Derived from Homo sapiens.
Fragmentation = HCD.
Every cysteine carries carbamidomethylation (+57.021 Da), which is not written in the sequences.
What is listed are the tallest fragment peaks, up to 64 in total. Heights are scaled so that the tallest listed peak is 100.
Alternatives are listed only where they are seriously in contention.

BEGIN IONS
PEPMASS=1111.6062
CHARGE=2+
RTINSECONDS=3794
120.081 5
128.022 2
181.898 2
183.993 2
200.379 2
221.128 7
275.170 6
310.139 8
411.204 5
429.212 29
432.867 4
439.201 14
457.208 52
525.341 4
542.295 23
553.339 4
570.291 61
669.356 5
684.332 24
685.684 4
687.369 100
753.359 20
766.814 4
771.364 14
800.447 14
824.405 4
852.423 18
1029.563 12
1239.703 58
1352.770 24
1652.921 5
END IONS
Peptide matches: {"(pyro)-QPTFINSVLPISAALPSLDQK": 0.99}
Chemical formula: C102H164N24O31
Precursor error: -0.7 ppm
Share of listed intensity explained: 92%
Cleavages seen: 11 of 20
Protein match: Acetylcholinesterase collagenic tail peptide (COLQ, Q9Y215)
Species: Homo sapiens
Observed mass: 2221.198 Da
Stretches of unproven order: Q1-T3, P10-I11, S12-A14, P16-D19, Q20-K21
Assigned peaks:
m/z 120.081: immonium F
m/z 275.170: y2
m/z 310.139: b3
m/z 429.212: a4
m/z 439.201: b4-H2O
m/z 457.208: b4
m/z 542.295: a5
m/z 570.291: b5
m/z 669.356: y6-H2O
m/z 684.332: b6
m/z 687.369: y6
m/z 753.359: b7-H2O
m/z 771.364: b7
m/z 800.447: y7
m/z 852.423: b8-H2O
m/z 1029.563: y10
m/z 1239.703: y12
m/z 1352.770: y13
m/z 1652.921: y16